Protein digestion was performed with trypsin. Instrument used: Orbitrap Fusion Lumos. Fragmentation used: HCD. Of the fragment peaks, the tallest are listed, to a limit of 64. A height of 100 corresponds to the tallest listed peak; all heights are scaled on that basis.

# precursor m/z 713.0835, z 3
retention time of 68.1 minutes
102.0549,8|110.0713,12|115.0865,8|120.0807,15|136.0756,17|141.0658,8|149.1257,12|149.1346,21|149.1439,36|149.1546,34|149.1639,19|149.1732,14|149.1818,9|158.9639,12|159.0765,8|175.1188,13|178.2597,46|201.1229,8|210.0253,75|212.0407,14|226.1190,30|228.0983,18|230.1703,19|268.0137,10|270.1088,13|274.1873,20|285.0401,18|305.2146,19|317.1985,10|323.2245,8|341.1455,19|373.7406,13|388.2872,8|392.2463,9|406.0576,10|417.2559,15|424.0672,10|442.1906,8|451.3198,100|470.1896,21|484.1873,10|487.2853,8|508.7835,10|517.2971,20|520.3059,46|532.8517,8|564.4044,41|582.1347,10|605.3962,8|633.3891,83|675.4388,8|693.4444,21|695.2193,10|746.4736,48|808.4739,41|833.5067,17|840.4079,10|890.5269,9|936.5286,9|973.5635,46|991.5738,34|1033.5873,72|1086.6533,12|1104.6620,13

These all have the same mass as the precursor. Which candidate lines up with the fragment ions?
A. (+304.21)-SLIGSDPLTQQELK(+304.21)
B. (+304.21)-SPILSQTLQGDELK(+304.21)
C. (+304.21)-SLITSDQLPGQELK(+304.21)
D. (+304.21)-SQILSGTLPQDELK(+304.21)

D, peptide (+304.21)-SQILSGTLPQDELK(+304.21). Tally of matched b and y ions: 5 for A, 5 for B, 4 for C and 15 for D.

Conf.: confident
Peak labels: 102.0549 imm. E | 141.0658 internal GT-18 | 159.0765 internal GT | 201.1229 internal LS | 226.1190 internal PQ | 305.2146 cleaved tag | 341.1455 internal PQD | 392.2463 b1 | 451.3198 y1 | 470.1896 internal PQDE | 508.7835 y6-17(2+) | 517.2971 y6(2+) | 520.3059 b2 | 564.4044 y2 | 605.3962 a3 | 633.3891 b3 | 675.4388 y3-18 | 693.4444 y3 | 746.4736 b4 | 808.4739 y4 | 833.5067 b5 | 890.5269 b6 | 936.5286 y5 | 973.5635 b7-18 | 991.5738 b7 | 1033.5873 y6 | 1086.6533 b8-18 | 1104.6620 b8